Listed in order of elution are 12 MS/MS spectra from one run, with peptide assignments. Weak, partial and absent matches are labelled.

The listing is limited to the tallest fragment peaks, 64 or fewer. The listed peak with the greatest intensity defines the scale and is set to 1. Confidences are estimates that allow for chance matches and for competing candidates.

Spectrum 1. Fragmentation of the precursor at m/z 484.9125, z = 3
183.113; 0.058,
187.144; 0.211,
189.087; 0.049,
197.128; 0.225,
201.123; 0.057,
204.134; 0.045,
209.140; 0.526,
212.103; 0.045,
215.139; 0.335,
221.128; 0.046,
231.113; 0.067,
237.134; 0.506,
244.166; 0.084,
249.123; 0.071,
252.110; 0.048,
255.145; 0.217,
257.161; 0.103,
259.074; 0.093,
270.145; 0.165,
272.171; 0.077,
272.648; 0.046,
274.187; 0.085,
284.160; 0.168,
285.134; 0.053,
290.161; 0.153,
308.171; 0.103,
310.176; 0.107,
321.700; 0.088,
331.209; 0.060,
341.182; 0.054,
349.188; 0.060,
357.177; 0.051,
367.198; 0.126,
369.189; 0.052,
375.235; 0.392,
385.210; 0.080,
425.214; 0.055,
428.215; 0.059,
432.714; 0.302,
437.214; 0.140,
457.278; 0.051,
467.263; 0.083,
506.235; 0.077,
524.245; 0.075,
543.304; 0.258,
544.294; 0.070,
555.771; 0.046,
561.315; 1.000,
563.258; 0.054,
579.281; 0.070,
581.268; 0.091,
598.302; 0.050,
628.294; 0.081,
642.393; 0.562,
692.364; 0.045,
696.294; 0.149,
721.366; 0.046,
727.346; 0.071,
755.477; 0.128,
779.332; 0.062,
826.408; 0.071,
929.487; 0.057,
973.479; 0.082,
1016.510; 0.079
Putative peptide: HVAESGDT(-h2o)IWTVR
Estimated probability: 85%
Other candidates: another sequence or form (15%)
Annotated peaks: int(TV-18) at 183.113, int(T(-h2o)I) at 197.128, int(TV) at 201.123, a2 at 209.140, b2 at 237.134, y2-17 at 257.161, y4-17^2 at 272.648, y2 at 274.187, b3-18 at 290.161, b3 at 308.171, y3 at 375.235, b4 at 437.214, b5-18 at 506.235, b5 at 524.245, y4-18 at 543.304, y4 at 561.315, b6-18 at 563.258, b6 at 581.268, b7 at 696.294, b8 at 779.332, y8 at 929.487, y9 at 1016.510

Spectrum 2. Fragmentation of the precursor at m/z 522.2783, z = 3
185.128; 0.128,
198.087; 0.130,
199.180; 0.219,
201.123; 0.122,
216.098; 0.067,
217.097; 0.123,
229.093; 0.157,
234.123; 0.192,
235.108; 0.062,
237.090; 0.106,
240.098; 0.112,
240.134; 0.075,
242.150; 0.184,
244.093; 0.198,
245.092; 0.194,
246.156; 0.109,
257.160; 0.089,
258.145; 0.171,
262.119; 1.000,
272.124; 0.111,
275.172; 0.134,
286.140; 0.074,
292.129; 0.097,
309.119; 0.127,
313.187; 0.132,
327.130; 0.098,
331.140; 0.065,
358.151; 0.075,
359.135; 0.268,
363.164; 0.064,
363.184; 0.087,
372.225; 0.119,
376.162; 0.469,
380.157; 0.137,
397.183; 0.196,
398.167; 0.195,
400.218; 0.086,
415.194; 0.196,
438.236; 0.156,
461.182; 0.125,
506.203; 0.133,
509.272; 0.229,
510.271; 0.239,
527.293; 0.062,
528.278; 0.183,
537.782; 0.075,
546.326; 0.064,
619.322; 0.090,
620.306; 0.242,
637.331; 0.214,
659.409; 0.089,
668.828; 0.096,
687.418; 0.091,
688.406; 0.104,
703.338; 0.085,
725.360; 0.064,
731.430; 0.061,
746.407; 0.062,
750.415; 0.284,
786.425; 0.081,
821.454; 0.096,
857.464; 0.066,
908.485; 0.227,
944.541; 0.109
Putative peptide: QQSALQSAIQAYQK isolated at M+1
Estimated probability: 99%
Other candidates: none in contention
Annotated peaks: b2-17 at 240.098, y2-18 at 257.160, y2-17 at 258.145, y2 at 275.172, int(ALQ) at 313.187, b3-17 at 327.130, int(QAY) at 363.164, b4-18 at 397.183, b4-17 at 398.167, int(QSAL) at 400.218, b4 at 415.194, y3 at 438.236, y4 at 509.272, b5-18 at 510.271, b5 at 528.278, y5-17 at 620.306, y5 at 637.331, b7-18 at 725.360, y6 at 750.415, y7 at 821.454, y8 at 908.485

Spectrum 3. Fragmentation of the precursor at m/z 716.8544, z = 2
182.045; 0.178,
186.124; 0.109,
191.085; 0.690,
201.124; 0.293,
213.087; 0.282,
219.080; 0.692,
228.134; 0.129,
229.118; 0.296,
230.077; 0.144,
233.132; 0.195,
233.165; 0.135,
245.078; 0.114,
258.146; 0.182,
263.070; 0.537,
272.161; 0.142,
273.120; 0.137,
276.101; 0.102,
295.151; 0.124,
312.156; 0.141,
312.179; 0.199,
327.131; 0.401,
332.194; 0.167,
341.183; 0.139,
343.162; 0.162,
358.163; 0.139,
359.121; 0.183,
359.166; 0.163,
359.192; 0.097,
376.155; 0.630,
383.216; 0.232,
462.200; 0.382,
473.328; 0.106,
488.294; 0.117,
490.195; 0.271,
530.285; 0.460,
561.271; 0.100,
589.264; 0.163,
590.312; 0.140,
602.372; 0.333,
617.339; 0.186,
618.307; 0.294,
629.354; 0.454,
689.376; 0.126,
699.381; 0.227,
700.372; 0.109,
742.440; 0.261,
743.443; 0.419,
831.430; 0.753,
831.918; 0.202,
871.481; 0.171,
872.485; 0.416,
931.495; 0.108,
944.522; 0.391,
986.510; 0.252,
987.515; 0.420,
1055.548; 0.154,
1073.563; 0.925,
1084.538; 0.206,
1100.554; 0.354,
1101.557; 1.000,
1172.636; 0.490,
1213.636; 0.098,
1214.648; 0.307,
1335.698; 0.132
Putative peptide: SMINDELVFAHR isolated at M+1
Estimated probability: 99%
Other candidates: none in contention
Annotated peaks: a2 at 191.085, b2 at 219.080, y2-17 at 295.151, y2 at 312.179, int(IND) at 343.162, int(DEL) at 358.163, int(NDE) at 359.121, y3 at 383.216, y4 at 530.285, y5 at 629.354, y6 at 742.440, y6 M+1 at 743.443, y7 at 871.481, y7 M+1 at 872.485, y8 at 986.510, y8 M+1 at 987.515, y9 at 1100.554, y9 M+1 at 1101.557, y10 at 1213.636, y10 M+1 at 1214.648

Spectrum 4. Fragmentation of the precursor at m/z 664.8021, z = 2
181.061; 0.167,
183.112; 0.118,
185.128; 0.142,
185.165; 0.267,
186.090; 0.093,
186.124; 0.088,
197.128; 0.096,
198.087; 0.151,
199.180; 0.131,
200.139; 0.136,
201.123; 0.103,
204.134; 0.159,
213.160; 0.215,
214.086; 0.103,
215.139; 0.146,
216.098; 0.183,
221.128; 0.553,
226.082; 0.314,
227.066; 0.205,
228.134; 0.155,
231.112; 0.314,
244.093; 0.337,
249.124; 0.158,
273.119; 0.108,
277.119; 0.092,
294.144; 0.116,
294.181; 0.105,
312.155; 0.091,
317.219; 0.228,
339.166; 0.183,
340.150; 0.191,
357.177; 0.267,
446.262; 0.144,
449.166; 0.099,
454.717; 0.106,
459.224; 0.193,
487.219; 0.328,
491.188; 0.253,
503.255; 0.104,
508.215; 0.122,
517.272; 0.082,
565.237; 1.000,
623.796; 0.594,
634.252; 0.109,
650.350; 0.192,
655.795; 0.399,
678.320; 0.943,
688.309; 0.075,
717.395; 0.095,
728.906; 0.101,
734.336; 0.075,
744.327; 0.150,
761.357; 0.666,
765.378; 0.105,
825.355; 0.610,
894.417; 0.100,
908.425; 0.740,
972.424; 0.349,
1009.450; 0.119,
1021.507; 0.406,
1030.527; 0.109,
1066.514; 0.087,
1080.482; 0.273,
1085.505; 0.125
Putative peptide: QDLFM(ox)LGW(diox)DR
Estimated probability: 90%
Other candidates: none in contention
Annotated peaks: a2 at 216.098, b2-18 at 226.082, b2-17 at 227.066, b2 at 244.093, y2-17 at 273.119, b3-18 at 339.166, b3-17 at 340.150, b3 at 357.177, b4-17 at 487.219, y3-17 at 491.188, y3 at 508.215, y4 at 565.237, b5-17 at 634.252, prec-18^2 at 655.795, y5 at 678.320, y6-64 at 761.357, y6 at 825.355, y7-64 at 908.425, y7 at 972.424, y8-64 at 1021.507, y8 at 1085.505

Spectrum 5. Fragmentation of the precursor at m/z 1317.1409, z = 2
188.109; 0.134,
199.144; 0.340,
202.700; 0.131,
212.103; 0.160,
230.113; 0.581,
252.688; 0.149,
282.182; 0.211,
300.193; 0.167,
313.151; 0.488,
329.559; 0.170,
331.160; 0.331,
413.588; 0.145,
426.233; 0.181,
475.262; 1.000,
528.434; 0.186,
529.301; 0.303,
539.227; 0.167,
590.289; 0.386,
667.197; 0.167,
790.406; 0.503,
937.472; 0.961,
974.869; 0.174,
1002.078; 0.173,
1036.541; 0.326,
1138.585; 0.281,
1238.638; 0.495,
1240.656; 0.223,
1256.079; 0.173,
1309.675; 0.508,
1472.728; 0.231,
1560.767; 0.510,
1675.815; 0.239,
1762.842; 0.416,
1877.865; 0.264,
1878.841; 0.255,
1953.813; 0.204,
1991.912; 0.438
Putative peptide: VVTQTINDSDSYATTVFSLDAQTR isolated at M+1
Estimated probability: 80%
Other candidates: VVTQTIN(deam)DSDSYATTVFSLDAQTR (5%)
Annotated peaks, assuming the first: b2 at 199.144, int(TQ-18) at 212.103, int(TQ) at 230.113, b3-18 at 282.182, b3 at 300.193, int(TQT-18) at 313.151, int(TQT) at 331.160, y4 at 475.262, b5 at 529.301, y5 at 590.289, y7 at 790.406, y8 at 937.472, y9 at 1036.541, y11 at 1238.638, y12 at 1309.675, y13 at 1472.728

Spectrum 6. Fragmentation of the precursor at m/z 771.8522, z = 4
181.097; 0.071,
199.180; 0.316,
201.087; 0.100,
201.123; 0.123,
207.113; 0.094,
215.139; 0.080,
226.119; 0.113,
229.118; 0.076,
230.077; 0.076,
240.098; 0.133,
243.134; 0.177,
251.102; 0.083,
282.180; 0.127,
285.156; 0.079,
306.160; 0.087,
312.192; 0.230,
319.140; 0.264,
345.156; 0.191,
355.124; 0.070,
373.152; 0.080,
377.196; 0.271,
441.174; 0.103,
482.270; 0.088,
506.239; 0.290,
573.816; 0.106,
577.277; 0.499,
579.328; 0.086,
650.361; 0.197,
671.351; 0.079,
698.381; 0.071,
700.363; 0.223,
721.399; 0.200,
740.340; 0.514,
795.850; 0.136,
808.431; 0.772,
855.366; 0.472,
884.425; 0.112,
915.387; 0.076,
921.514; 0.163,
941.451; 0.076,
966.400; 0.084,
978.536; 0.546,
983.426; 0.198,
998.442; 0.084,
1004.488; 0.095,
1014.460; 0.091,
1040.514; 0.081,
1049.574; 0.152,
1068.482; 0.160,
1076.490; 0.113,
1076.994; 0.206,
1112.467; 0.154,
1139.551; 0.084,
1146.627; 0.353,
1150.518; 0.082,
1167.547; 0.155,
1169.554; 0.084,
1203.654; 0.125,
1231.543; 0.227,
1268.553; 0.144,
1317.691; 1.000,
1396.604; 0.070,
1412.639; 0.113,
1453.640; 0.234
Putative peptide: GNFAAEDNIGVLYEHGQGVEQDYAEAMR isolated at M+1
Estimated probability: 98%
Other candidates: none in contention
Annotated peaks: int(NIG) at 285.156, y2 at 306.160, b3 at 319.140, b4-17 at 373.152, y3 at 377.196, y4 at 506.239, y5 at 577.277, y6 at 740.340, y14^2 at 795.850, y7 at 855.366, b9-17 at 915.387, y8-17 at 966.400, y8 at 983.426, y17^2 at 998.442, y19^2 at 1076.490, y19^2 M+1 at 1076.994, y9 at 1112.467, y11 at 1268.553, y12 at 1396.604, y13 at 1453.640

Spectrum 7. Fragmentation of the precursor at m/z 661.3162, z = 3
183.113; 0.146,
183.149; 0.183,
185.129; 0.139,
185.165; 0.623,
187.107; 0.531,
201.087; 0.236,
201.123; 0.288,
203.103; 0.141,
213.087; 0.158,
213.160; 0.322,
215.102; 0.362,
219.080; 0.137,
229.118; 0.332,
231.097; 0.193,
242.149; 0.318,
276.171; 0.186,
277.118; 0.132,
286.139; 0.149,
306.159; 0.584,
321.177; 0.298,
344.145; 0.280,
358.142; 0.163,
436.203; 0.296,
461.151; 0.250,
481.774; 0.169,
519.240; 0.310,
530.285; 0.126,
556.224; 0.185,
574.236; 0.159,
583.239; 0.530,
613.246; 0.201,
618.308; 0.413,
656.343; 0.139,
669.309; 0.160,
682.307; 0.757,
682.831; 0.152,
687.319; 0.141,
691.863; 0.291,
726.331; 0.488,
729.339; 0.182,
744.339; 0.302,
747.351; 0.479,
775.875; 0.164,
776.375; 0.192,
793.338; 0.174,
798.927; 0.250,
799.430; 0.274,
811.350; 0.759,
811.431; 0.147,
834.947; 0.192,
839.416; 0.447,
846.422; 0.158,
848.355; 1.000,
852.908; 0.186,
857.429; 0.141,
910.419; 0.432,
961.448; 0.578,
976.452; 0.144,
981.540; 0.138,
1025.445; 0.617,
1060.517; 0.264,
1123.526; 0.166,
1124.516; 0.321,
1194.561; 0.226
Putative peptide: GLTEDDLLVDVEVM(ox)DSSK isolated at M+1
Estimated probability: 99%
Other candidates: none in contention
Annotated peaks: y3 at 321.177, int(DDL) at 344.145, y4 at 436.203, int(TEDD) at 461.151, y5-64 at 519.240, y5 at 583.239, b6-18 at 613.246, y6-64 at 618.308, y6 at 682.307, b7-18 at 726.331, b7 at 744.339, y7-64 at 747.351, y7-18 at 793.338, y7 at 811.350, b8-18 at 839.416, y8-64 at 846.422, b8 at 857.429, y8 at 910.419, y9-64 at 961.448, y9 at 1025.445, y10-64 at 1060.517, y10 at 1124.516

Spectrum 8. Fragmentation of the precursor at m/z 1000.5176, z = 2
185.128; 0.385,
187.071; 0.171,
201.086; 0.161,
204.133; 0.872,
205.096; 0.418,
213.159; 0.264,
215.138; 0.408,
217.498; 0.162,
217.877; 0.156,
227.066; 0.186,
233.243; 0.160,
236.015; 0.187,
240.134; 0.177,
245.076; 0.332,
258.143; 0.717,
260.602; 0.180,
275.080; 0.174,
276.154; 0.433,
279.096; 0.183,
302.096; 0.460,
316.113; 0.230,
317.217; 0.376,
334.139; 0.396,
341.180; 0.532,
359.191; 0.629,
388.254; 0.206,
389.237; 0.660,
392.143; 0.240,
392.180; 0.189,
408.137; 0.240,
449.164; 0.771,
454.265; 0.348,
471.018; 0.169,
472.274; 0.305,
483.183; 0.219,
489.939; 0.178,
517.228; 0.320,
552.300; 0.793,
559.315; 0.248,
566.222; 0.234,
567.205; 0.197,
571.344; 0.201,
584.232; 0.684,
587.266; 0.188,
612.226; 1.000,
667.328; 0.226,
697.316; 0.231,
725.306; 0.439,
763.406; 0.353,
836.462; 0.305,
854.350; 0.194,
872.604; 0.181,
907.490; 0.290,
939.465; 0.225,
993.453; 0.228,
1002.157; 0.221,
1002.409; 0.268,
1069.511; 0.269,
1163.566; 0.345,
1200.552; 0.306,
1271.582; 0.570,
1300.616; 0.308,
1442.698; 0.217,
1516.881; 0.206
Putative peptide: SGITLVQHAVDDGFGNAIGK isolated at M+1
Estimated probability: 99%
Other candidates: none in contention
Annotated peaks: y2 at 204.133, b3-18 at 240.134, b3 at 258.143, y3 at 317.217, b4-18 at 341.180, b4 at 359.191, y4 at 388.254, b5-18 at 454.265, b5 at 472.274, b11-18^2 at 552.300, y6 at 559.315, b6 at 571.344, y8 at 763.406, b8 at 836.462, b9 at 907.490, y10 at 993.453, y12 at 1163.566, y13 at 1300.616

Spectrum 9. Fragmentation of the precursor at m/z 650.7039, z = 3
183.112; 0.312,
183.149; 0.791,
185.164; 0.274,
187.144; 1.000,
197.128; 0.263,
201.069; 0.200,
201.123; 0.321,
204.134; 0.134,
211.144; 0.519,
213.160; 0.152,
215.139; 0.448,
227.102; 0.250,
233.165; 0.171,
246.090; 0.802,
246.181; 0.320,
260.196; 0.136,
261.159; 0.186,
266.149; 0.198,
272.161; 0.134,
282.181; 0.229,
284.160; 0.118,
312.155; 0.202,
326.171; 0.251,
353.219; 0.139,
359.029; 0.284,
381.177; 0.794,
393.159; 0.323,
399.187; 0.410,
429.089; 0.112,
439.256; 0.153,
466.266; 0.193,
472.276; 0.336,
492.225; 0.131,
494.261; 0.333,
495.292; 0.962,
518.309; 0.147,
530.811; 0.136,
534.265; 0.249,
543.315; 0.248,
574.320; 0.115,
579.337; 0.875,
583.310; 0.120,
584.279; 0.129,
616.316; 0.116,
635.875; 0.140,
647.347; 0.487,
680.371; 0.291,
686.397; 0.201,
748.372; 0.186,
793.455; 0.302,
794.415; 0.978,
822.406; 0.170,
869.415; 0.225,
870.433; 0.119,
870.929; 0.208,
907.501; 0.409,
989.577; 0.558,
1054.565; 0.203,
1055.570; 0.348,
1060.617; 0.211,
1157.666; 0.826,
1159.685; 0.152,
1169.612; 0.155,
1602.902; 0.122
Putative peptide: (pyro)-ESLSIAPLPAPVLHAPEVK
Estimated probability: 70%
Other candidates: another sequence or form (30%)
Annotated peaks: y2 at 246.181, int(PAP) at 266.149, y5^2 at 272.161, int(IAP) at 282.181, a3 at 284.160, b3 at 312.155, int(PEV) at 326.171, b4-18 at 381.177, b4 at 399.187, y4 at 472.276, b5-18 at 494.261, y9^2 at 495.292, int(PVLHA) at 518.309, y10^2 at 530.811, y5 at 543.315, y11^2 at 579.337, b6 at 583.310, y12^2 at 635.875, y9 at 989.577, y10 at 1060.617, b12 at 1157.666

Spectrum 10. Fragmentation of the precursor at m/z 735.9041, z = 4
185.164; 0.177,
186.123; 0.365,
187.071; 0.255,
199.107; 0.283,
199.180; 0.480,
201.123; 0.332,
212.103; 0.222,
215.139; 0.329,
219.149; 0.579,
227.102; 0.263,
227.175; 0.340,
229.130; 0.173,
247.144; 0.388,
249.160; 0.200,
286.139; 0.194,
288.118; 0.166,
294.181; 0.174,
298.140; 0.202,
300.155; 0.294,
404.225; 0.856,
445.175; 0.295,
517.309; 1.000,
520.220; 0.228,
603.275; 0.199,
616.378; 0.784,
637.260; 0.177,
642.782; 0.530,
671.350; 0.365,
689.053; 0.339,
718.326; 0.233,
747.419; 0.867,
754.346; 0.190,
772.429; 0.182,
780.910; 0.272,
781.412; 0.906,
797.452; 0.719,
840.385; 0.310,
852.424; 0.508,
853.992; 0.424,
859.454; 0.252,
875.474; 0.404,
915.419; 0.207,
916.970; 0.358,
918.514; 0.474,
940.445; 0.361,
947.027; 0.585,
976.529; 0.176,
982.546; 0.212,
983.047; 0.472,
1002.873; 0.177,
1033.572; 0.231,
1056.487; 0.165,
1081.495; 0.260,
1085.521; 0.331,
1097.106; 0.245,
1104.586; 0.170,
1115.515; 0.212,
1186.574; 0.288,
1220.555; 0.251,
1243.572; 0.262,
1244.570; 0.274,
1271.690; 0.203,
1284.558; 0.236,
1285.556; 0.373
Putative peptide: KIAELKRPDLNSIDLEGATQMVIGTAR isolated at M+1
Estimated probability: 90%
Other candidates: none in contention
Annotated peaks: y2-17 at 229.130, int(LEG) at 300.155, y4 at 404.225, y5 at 517.309, y6 at 616.378, b19^3 at 689.053, y7 at 747.419, b14^2 at 797.452, b15^2 at 853.992, y8 at 875.474, b16^2 at 918.514, b17^2 at 947.027, y9 at 976.529, b18^2 at 982.546, b18^2 M+1 at 983.047, b20^2 at 1097.106, y11 at 1104.586

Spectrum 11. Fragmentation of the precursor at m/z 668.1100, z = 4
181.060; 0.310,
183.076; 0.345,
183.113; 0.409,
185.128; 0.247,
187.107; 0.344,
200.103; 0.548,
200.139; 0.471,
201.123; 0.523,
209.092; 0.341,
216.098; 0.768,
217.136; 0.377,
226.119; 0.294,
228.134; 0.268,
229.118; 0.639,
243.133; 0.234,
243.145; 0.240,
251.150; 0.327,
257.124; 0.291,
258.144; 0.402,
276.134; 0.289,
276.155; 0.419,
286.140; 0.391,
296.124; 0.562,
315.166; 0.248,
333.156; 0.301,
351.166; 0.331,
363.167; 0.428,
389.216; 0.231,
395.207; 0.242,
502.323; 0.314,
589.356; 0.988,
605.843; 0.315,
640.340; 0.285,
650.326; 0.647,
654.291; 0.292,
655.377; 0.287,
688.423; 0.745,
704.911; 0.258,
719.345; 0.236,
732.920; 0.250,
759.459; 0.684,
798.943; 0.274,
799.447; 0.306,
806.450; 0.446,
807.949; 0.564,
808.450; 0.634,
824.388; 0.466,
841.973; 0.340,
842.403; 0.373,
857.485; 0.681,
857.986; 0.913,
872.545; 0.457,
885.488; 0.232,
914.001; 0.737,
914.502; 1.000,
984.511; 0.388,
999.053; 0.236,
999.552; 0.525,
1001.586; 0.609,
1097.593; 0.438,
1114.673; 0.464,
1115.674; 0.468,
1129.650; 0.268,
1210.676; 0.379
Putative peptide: AQGLDVGNSLVEEN(deam)KLELAVSLLEK
Estimated probability: 35%
Other candidates: AQGLDVGN(deam)SLVEENKLELAVSLLEK (25%); AQGLDVGNSLVEENKLELAVSLLEK isolated at M+1 (20%); another sequence or form (20%)
Annotated peaks, assuming the first: b2-17 at 183.076, b2 at 200.103, b3 at 257.124, y2-18 at 258.144, y2 at 276.155, int(GLD) at 286.140, int(NSL) at 315.166, y4 at 502.323, y5 at 589.356, y6 at 688.423, y7 at 759.459, y14^2 at 808.450, b9-18 at 824.388, b9 at 842.403, y8 at 872.545, y9 at 1001.586, y10 at 1114.673, y10 M+1 at 1115.674

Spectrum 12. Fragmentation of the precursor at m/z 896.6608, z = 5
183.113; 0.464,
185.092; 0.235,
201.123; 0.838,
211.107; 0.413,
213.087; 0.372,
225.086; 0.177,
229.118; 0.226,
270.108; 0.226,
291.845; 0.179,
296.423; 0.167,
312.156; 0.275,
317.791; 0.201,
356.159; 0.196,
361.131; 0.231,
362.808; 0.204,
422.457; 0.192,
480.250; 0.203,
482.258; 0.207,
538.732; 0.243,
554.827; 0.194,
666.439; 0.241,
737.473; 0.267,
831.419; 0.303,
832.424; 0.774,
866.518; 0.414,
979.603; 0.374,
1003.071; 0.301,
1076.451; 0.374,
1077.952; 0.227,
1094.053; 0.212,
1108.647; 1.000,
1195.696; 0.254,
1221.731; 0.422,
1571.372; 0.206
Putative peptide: EVDPDGIMNPGKLEDYEALNHIFTPSFNLLELEAHILKR isolated at M+1
Estimated probability: 55%
Other candidates: another sequence or form (45%)
Annotated peaks: int(PS) at 185.092, a2 at 201.123, b2-18 at 211.107, int(DP) at 213.087, b2 at 229.118, int(PDG) at 270.108, int(VDP) at 312.156, y9^2 at 554.827, y5 at 666.439, y6 at 737.473, y7 at 866.518, y8 at 979.603, y9 at 1108.647, y10 at 1221.731

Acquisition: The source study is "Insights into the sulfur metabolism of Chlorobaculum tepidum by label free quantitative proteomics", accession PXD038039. Organism: Chlorobaculum tepidum TLS. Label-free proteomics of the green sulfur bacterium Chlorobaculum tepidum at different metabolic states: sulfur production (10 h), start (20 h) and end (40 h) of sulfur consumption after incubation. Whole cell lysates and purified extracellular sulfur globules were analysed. Sample details: material: whole cell lysate; time: 20 hours post incubation. The sample was digested using trypsin. How were the ions fragmented? By HCD.